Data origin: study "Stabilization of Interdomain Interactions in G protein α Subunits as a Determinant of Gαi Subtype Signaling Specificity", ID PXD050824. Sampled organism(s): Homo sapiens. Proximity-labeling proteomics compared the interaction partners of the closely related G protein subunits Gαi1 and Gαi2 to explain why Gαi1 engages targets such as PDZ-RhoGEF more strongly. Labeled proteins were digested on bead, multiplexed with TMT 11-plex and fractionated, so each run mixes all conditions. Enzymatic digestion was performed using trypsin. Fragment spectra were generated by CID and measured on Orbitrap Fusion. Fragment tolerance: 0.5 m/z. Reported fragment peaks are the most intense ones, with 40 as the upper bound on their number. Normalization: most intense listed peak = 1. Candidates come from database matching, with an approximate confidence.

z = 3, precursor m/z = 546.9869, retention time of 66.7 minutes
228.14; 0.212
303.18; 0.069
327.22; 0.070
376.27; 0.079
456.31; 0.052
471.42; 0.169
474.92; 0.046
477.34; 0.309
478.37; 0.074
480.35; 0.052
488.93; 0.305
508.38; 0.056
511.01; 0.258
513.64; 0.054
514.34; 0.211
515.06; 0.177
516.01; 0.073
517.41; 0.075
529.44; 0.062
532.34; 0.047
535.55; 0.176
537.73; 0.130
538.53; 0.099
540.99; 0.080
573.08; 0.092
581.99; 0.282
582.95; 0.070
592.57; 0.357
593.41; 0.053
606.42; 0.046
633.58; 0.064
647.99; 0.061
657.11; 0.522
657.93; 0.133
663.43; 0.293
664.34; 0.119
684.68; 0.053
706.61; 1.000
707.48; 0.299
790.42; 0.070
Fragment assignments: y1+ +K(+229.16) 376.27, y2+ +T 477.34, y3+ +E 606.42, y4+ +G 663.43, y5++ +K(+229.16) 511.01, y6++ +Y 592.57, y7++ +E 657.11, y8++ +V 706.61, y8+++ 471.42, y9+++ +Q 514.34, b2+ +VQ 228.14, b3+ +V 327.22, b4+ +E 456.31, b6++ +YK(+229.16) 488.93, b7++ +G 517.41, b8++ +E 581.99, b8-H2O++ 573.08, y2+ isotope 478.37, y4+ isotope 664.34
Hits:
  VQVEYK(+229.16)GETK(+229.16) (confidence 0.99)
Mods: a TMT 6/10/11-plex tag on K6 and a TMT 6/10/11-plex tag on K10
Molecular formula: C68[13C]8H125N15[15N]2O22
Share of listed intensity explained: 70%
Bonds covered: 9 of 9
Neutral mass: 1637.939 Da